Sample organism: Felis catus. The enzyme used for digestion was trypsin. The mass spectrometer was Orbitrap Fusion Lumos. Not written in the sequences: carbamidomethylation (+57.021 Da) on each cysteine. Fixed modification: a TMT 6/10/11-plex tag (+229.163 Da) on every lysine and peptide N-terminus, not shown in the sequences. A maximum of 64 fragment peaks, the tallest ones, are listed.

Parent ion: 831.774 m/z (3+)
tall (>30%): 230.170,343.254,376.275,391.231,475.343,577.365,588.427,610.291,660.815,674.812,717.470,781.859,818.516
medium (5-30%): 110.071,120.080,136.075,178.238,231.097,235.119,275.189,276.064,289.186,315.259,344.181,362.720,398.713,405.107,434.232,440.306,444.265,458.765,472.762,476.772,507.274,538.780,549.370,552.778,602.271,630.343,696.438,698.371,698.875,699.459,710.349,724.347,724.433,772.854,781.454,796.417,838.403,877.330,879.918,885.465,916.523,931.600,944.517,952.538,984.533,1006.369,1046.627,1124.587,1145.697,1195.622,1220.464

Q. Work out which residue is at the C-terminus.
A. Lysine, i.e. K.

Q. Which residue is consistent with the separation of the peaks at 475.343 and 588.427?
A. The match is leucine or isoleucine (L/I): gap 113.084, residue mass 113.084.

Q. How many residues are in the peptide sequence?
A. 17 residues.

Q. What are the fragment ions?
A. immonium H at 110.07; immonium F at 120.08; immonium Y at 136.08; whole tag at 230.17; internal TE at 231.10; internal PH at 235.12; internal CD at 276.06; b3++ at 289.19; a1 at 315.26; b1 at 343.25; internal LTE at 344.18; b4++ at 362.72; y1 at 376.28; b5++ at 391.23; internal CDE at 405.11; b2 at 440.31; b6++ at 472.76; y2 at 475.34; a3 at 549.37; b7++ at 552.78; b3 at 577.37; y3 at 588.43; internal PHFGY at 602.27; b8++ at 610.29; b9++ at 674.81; a4 at 696.44; y4-H2O at 699.46; y4 at 717.47; b10++ at 724.35; b4 at 724.43; b11-H2O++ at 772.85; b5 at 781.45; b11++ at 781.86; y5 at 818.52; b12++ at 838.40; b13-H2O++ at 879.92; a6 at 916.52; y6 at 931.60; b6 at 944.52; y7 at 1046.63; y8 at 1145.70

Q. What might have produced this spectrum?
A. IPHFGYCDEVDLTELVK - almost certain

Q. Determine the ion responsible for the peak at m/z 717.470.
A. The ion y4 gives the peak at m/z 717.470; it corresponds to the last 4 residues (ELVK), charge 1+.